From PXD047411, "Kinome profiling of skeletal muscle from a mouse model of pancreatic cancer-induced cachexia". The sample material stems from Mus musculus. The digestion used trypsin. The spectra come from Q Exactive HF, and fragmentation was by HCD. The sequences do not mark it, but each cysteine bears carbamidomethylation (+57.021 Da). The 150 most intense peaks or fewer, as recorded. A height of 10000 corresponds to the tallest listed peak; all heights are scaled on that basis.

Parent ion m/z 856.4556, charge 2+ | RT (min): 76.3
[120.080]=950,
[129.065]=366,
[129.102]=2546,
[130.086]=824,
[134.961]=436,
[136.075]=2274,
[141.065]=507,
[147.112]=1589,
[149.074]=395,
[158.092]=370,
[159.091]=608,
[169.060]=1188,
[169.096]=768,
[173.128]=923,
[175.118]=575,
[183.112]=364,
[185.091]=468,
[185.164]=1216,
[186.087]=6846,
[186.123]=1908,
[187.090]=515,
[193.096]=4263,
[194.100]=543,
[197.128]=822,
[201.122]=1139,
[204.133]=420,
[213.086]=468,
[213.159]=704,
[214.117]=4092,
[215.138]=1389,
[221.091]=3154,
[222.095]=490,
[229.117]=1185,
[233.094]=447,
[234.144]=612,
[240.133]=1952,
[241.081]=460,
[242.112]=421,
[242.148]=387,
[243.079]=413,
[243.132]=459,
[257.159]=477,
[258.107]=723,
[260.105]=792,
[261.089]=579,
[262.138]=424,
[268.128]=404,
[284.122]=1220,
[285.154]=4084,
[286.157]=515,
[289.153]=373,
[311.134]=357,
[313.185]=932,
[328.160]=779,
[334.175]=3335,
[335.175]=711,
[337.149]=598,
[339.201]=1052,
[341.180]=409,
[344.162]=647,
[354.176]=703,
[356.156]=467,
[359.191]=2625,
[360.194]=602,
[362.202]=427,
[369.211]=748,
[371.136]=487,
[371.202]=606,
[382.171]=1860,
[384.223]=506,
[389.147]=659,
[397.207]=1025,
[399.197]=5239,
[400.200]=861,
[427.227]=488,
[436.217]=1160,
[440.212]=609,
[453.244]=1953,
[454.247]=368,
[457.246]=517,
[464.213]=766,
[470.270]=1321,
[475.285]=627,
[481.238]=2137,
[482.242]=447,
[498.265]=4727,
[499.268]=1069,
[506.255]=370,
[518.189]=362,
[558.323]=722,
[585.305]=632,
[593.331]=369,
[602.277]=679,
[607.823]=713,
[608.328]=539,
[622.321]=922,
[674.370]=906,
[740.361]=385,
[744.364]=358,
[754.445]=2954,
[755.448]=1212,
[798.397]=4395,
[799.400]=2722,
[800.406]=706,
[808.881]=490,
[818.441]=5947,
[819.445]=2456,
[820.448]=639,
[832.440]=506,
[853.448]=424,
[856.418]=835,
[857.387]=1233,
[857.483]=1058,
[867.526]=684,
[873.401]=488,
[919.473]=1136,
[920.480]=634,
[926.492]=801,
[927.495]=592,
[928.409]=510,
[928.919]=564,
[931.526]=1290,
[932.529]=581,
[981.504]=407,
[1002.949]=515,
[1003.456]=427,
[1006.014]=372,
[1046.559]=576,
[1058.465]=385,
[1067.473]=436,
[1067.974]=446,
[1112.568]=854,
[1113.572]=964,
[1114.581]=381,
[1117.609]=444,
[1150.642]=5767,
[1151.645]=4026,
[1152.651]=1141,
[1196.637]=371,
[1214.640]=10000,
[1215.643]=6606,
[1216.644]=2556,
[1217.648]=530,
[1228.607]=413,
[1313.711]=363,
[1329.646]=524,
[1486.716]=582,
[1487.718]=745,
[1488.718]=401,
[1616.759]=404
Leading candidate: ANVNVPADIPVM[Oxidation]LQSK
Match confidence: high
Close rivals: none
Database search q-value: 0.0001; Protein: Nebulin (Neb, A0A571BF58); Location: 4428-4443; Observed mass: 1710.897 Da
What each peak is:
147.112 → y1+
234.144 → y2+
362.202 → y3+
475.285 → y4+
622.321 → y5+
818.441 → y7+
931.526 → y8+
1046.559 → y9+
1214.640 → y11+
607.823 → y11++
1313.711 → y12+
186.087 → b2+
285.154 → b3+
399.197 → b4+
498.265 → b5+
129.102 → y1-H2O+
130.086 → y1-NH3+
558.323 → y5-CH4SO+
754.445 → y7-CH4SO+
867.526 → y8-CH4SO+
1150.642 → y11-CH4SO+
1196.637 → y11-H2O+
169.060 → b2-NH3+
268.128 → b3-NH3+
382.171 → b4-NH3+
481.238 → b5-NH3+
158.092 → a2+
257.159 → a3+
371.202 → a4+
470.270 → a5+
284.122 → internal PAD
313.185 → internal VNV
328.160 → internal NVN
344.162 → internal PVM[Oxidation]
360.194 → internal VM[Oxidation]L
397.207 → internal PADI
427.227 → internal NVNV
457.246 → internal IPVM[Oxidation]
585.305 → internal PVM[Oxidation]LQ
593.331 → internal PADIPV
187.090 → b2+ 13C
286.157 → b3+ 13C
400.200 → b4+ 13C
482.242 → b5-NH3+ 13C
499.268 → b5+ 13C
608.328 → y11++ 13C
755.448 → y7-CH4SO+ 13C
819.445 → y7+ 13C
820.448 → y7+ 13C2
932.529 → y8+ 13C
1151.645 → y11-CH4SO+ 13C
1152.651 → y11-CH4SO+ 13C2
1215.643 → y11+ 13C
1216.644 → y11+ 13C2
1217.648 → y11+ 13C3
Probable co-eluting peptide: GYIVEMQEEGTTDWKPVNEPDK/3 at m/z 855.73, with b2+ 221.091, y2+ 262.138, b3+ 334.175, y3+ 359.191, y5+ 602.277, y7+ 798.397, y8+ 926.492, y9+ 1112.568, y13+ 1486.716